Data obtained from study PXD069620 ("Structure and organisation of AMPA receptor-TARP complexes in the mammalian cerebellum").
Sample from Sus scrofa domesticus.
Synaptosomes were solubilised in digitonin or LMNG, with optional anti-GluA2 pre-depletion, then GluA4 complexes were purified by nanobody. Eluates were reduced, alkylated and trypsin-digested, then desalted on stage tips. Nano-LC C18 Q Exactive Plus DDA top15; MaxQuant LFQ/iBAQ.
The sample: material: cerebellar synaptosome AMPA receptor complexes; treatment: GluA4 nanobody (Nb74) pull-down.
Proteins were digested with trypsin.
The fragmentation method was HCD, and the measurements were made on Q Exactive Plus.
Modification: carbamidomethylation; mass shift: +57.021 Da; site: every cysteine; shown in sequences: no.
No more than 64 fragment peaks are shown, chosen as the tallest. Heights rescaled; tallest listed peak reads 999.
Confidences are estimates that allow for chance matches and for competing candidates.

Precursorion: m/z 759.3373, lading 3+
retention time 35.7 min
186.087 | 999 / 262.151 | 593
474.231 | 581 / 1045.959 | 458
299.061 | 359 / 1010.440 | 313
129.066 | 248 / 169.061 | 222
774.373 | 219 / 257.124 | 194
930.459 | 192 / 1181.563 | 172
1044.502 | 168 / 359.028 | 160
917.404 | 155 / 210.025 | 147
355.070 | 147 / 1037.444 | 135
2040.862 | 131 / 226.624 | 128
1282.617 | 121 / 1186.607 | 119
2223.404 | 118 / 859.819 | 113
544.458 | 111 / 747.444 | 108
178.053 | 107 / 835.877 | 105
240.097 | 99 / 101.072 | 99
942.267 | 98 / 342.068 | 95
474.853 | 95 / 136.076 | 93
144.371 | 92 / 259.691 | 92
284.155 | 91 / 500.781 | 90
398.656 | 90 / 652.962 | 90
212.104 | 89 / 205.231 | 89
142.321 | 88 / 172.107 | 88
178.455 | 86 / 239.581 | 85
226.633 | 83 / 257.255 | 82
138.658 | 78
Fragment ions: 101.072 [immonium Q], 129.066 [internal AG], 136.076 [immonium Y], 169.061 [b2-NH3], 186.087 [b2], 240.097 [b3-NH3], 257.124 [b3], 262.151 [y2], 474.231 [y4], 774.373 [y7], 835.877 [y15++], 917.404 [y16++], 930.459 [y9], 1010.440 [y18++], 1037.444 [y19-NH3++], 1044.502 [y10], 1045.959 [y19++], 1181.563 [y11], 1282.617 [y12]
Ranked matches:
1. GQAGEYECVTHNGVNSVPDSR	99%
Mods: only the fixed ones
Monoisotopic mass: 2274.9924 Da
Mass error: -1.0 ppm
Share of listed intensity explained: 61%
Bonds covered: 11 of 20
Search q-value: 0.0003
Neutral mass: 2274.990 Da